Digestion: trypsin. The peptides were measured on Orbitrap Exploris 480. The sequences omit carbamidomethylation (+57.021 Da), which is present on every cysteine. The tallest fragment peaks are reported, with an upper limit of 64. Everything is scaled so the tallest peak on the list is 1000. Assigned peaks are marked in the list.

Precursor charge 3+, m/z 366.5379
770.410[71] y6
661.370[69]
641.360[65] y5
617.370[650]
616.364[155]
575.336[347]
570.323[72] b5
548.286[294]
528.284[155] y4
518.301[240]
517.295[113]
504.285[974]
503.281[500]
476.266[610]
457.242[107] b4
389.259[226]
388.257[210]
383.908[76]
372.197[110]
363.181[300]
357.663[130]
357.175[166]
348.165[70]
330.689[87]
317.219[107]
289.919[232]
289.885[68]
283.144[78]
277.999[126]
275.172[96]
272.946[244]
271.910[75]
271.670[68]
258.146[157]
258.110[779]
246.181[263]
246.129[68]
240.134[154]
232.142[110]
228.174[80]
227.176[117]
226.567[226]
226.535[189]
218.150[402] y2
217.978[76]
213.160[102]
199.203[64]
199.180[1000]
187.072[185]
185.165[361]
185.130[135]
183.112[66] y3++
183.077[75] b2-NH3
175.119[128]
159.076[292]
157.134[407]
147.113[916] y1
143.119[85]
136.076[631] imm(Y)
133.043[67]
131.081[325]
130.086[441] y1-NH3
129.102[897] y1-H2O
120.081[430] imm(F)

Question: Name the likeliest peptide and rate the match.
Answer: AQKELYFAK (confidence 99%)

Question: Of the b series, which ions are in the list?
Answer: b4 and b5.